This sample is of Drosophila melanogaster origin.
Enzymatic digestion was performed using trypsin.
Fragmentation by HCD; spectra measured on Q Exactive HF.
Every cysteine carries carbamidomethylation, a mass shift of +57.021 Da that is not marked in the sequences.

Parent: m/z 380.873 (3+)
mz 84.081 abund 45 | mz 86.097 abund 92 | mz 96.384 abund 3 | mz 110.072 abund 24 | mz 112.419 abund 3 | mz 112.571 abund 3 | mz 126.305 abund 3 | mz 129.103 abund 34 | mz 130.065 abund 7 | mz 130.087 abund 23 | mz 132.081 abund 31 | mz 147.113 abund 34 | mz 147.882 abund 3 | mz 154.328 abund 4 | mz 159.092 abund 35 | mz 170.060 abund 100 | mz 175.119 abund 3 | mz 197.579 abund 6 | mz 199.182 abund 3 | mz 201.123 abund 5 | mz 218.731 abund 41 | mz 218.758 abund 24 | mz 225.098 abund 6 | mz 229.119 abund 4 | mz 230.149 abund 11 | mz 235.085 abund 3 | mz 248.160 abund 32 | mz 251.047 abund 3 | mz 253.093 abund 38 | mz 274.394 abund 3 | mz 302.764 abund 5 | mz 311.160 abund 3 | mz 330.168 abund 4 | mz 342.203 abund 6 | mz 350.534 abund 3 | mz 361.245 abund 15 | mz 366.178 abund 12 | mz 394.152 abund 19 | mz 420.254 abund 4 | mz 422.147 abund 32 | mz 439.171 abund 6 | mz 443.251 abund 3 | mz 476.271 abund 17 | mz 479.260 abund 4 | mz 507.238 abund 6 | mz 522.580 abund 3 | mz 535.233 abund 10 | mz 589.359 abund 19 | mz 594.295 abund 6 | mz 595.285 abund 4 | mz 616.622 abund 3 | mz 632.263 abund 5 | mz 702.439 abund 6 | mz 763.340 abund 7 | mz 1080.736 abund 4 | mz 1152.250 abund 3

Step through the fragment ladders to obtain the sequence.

The precursor at m/z 380.873, charge 3+, has a neutral mass of 1139.597 Da.

With water plus a proton (19.018) as the starting point, the y ladder from the C-terminus reads:
y1 147.113: +128.095 = K
y2 248.160: +101.047 = T
y3 361.245: +113.085 = L/I
y4 476.271: +115.026 = D
y5 589.359: +113.088 = L/I
y6 702.439: +113.080 = L/I
Going from the last y ion to the whole peptide (MH+): 438.17 = a stretch that the mass alone does not identify

Combined: [gap 438.17]LLDLTK. These steps give only the mass of each gap. Read L as L or I.

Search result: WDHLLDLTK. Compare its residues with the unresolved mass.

The gap of 438.17 is WDH, calculated 438.165.
The whole peptide comes to 1139.598 Da, against 1139.597 measured.

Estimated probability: 0.99
Peak assignments:
- 147.113: y1
- 248.160: y2
- 361.245: y3
- 476.271: y4
- 589.359: y5
- 702.439: y6
- 420.254: y7(2+)
- 439.171: b3
- 129.103: y1-18
- 130.087: y1-17
- 230.149: y2-18
- 330.168: internal-DLT
- 342.203: internal-LLD
- 366.178: internal-DHL
- 443.251: internal-LDLT
- 479.260: internal-DHLL
- 84.081: imm(K-17)
- 86.097: imm(L/I)
- 110.072: imm(H)
- 159.092: imm(W)